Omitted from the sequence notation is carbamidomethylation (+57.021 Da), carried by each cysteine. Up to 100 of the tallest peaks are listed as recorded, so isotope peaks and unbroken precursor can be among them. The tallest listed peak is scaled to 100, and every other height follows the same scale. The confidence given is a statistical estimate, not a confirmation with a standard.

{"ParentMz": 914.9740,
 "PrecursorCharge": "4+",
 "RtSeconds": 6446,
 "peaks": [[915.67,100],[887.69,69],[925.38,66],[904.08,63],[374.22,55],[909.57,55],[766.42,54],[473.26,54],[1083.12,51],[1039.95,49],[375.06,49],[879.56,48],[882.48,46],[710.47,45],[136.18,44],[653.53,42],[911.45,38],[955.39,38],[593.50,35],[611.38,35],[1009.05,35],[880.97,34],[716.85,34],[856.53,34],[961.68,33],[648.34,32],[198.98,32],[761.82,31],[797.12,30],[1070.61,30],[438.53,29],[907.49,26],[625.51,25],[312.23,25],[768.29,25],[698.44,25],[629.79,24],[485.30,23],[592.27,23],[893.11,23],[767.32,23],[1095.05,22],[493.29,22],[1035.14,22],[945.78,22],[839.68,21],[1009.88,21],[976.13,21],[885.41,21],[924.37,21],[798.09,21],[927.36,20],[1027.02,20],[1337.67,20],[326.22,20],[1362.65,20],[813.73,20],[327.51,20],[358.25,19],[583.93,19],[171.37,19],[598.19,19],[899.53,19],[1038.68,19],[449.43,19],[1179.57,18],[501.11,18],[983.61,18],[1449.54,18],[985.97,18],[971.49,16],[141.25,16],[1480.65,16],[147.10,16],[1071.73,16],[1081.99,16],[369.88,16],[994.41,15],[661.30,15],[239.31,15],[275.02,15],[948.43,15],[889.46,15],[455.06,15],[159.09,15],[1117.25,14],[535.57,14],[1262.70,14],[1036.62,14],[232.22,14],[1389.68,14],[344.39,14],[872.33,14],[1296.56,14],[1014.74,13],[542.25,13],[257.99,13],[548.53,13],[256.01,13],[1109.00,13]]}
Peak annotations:
y1 +K: 147.10
y2 +Q: 275.02
y3 +V: 374.22
y4 +V: 473.26
y8: 879.56
y16++: 889.46
b2 +VV: 198.98
b3 +L: 312.23
b10: 1070.61
b11++ +I: 592.27
b12 +L: 1296.56
b19++: 1039.95
b25++: 1389.68
y6-H2O: 611.38
imm. Y: 136.18
b10 isotope: 1071.73
Candidates, best first:
#1 VVLEKDEAGEILEPVEEVVIDVDEEYSGVVVQK: very high
Mods: none | Formula: C162H262N36O59 | Monoisotopic mass: 3655.8608 Da | Precursor error: +1.7 ppm | Matched intensity: 18% | Bonds covered: 12 of 32 | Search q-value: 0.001 | Protein: Large ribosomal subunit assembly factor BipA (typA, A0A1S1P7R4) | Location: 386-418

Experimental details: Sample organism: Methylorubrum extorquens PA1. Sample conditions: strain: PA1; material: bacterial cells. Digested with trypsin. The spectra come from Orbitrap Fusion, and fragmentation was by HCD. Fragment m/z values are accurate only to about 0.5.